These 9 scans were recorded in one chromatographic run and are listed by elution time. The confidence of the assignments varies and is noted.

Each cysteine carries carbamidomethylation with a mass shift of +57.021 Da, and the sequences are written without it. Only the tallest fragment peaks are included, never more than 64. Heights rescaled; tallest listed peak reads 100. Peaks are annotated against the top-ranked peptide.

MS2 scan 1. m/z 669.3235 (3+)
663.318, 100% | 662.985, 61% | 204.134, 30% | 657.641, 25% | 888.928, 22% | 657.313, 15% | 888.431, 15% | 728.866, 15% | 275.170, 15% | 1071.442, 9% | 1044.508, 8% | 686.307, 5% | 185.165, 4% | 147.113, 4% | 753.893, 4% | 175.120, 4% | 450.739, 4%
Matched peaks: {"147.113": "y(1)", "204.134": "y(2)", "275.170": "y(3)", "728.866": "y(13)++", "888.431": "y(16)++", "450.739": "y(8)-NH3++", "1071.442": "b(10)-NH3", "662.985": "p-H2O+++", "663.318": "p-NH3+++", "888.928": "y(16)++ 13C"}
Rank 1: QTGFDNRGPDQHTYLAGK isolated at M+1
Match confidence: 0.90

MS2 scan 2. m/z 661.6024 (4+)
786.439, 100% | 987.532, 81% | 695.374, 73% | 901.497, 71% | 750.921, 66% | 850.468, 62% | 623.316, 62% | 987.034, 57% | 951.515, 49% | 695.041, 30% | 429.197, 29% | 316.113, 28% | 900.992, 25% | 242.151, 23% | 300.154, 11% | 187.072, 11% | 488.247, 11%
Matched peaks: {"750.921": "y(13)++", "786.439": "y(14)++", "850.468": "y(15)++", "900.992": "y(16)++", "951.515": "y(17)++", "987.034": "y(18)++", "300.154": "b(3)", "429.197": "b(4)", "187.072": "int. GE", "242.151": "int. LQ", "316.113": "int. GEE", "901.497": "y(16)++ 13C", "987.532": "y(18)++ 13C"}
Rank 1: LGEELQATTQAGERPILTCSALKR isolated at M+1
Match confidence: 0.90

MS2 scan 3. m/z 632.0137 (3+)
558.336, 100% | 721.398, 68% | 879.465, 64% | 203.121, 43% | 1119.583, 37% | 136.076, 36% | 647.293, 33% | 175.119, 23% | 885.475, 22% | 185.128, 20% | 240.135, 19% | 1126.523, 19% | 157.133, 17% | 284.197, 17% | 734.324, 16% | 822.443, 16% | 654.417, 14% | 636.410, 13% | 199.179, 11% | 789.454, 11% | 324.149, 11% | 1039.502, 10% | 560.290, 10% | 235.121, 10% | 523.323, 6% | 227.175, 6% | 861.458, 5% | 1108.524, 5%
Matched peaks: {"175.119": "y(1)", "558.336": "y(5)", "721.398": "y(6)", "822.443": "y(7)", "879.465": "y(8)", "1039.502": "y(9)", "1126.523": "y(10)", "654.417": "b(6)", "861.458": "y(8)-H2O", "1108.524": "y(10)-H2O", "240.135": "b(2)-H2O", "523.323": "b(5)-H2O", "636.410": "b(6)-H2O", "199.179": "int. LI-CO", "227.175": "int. LI", "284.197": "int. GLI", "136.076": "imm Y"}
Rank 1: EKGLILLSCGTYGNVLR isolated at M+1
Match confidence: 0.99

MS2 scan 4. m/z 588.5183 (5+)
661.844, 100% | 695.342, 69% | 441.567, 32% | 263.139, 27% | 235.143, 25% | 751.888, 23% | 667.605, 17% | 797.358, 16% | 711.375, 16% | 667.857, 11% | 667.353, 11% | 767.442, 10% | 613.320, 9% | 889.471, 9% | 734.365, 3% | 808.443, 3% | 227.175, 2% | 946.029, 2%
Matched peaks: {"613.320": "y(10)++", "661.844": "y(11)++", "441.567": "y(11)+++", "711.375": "y(12)++", "889.471": "y(15)++", "946.029": "y(16)++", "808.443": "b(15)++", "235.143": "int. VY-CO", "263.139": "int. VY"}
Rank 1: GLTPEQGQHVLDLKVPGVYGLEEFRR isolated at M+1
Match confidence: 0.60

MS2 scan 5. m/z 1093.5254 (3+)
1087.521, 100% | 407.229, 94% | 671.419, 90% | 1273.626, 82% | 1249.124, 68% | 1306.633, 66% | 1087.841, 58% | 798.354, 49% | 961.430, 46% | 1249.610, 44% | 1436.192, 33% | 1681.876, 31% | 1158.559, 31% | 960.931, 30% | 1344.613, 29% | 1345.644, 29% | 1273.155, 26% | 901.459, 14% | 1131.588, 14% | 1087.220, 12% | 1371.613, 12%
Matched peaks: {"407.229": "y(3)", "901.459": "y(8)", "1087.521": "y(9)", "1158.559": "y(10)", "1681.876": "y(15)", "1371.613": "b(11)", "798.354": "b(13)++", "960.931": "b(16)++", "961.430": "b(16)++ 13C"}
Rank 1: FLGEHWACELQHSPLDVVAWHGSNVPYK isolated at M+2
Match confidence: 0.90

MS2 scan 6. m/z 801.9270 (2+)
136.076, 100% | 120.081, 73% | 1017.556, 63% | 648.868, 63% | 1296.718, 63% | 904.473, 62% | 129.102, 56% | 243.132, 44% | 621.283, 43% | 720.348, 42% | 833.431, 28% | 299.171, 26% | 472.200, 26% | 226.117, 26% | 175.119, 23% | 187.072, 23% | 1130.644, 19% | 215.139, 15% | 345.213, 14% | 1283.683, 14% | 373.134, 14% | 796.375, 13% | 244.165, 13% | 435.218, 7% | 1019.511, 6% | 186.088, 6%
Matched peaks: {"435.218": "y(5)", "621.283": "y(7)", "720.348": "y(8)", "833.431": "y(9)", "904.473": "y(10)", "1017.556": "y(11)", "1130.644": "y(12)", "472.200": "b(5)", "129.102": "y(1)-H2O", "373.134": "int. DAGE"}
Rank 1: VDAGEILAIVGESGSGK isolated at M+1
Match confidence: 0.90

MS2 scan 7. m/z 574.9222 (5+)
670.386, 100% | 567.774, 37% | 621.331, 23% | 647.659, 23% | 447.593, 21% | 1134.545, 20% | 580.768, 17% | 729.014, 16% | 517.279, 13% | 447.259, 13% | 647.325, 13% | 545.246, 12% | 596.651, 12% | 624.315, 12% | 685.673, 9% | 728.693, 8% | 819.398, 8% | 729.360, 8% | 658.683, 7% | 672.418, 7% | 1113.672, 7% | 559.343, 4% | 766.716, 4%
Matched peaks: {"672.418": "y(6)", "1113.672": "y(11)", "670.386": "y(13)++", "447.259": "y(13)+++", "819.398": "b(7)", "1134.545": "b(10)", "567.774": "b(10)++", "624.315": "b(11)++", "447.593": "y(13)+++ 13C"}
Rank 1: VASREEFVTDLAVIPEGATLVLQAGKR isolated at M+1
Match confidence: 0.40
Also possible: VASREEFVTDIAVIPEGATLVLQAGKR isolated at M+1 - 0.15

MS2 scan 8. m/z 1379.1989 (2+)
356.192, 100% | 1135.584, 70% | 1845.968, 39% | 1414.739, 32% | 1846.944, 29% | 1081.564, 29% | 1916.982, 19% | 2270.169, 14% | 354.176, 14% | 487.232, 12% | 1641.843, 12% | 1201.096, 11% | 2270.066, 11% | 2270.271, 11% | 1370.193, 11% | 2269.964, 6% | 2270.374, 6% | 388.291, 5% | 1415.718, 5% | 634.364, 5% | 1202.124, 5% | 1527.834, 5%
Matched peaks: {"388.291": "y(3)", "634.364": "y(5)", "1081.564": "y(9)", "1414.739": "y(12)", "1527.834": "y(13)", "1641.843": "y(14)", "1845.968": "y(16)", "1916.982": "y(17)", "2270.169": "y(20)", "1135.584": "y(20)++", "1201.096": "y(21)++", "356.192": "b(3)", "487.232": "b(4)", "1370.193": "p-NH3++", "354.176": "int. PQQ"}
Rank 1: NLQMPQQAGFNLGYIAYNVMDKIK isolated at M+1
Match confidence: 0.90

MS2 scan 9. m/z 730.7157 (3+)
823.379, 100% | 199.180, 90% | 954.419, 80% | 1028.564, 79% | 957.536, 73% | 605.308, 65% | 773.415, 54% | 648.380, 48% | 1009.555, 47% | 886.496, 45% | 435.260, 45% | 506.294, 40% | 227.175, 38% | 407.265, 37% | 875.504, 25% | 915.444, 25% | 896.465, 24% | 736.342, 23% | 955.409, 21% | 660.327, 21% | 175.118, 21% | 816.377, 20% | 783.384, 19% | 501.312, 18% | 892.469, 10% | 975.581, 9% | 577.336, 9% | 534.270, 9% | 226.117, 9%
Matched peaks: {"175.118": "y(1)", "534.270": "y(4)", "605.308": "y(5)", "736.342": "y(6)", "823.379": "y(7)", "954.419": "y(8)", "227.175": "b(2)", "1009.555": "b(9)", "435.260": "b(4)-NH3", "199.180": "a(2)", "226.117": "int. PQ"}
Rank 1: LLPQVSLEELLMSMAEVMR isolated at M+1
Match confidence: 0.90

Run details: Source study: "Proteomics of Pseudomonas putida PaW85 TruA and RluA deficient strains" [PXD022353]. Source organism: Pseudomonas putida KT2440. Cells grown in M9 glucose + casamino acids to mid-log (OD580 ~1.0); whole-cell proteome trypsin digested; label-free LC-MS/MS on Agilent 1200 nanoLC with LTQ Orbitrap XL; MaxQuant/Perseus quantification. Sample details: strain: PaW85 (KT2440 isogenic); material: whole cells; genotype: truA deletion; medium: M9 glucose + casamino acids; time: mid-log phase. The enzyme used for digestion was trypsin. Acquisition instrument: LTQ Orbitrap XL.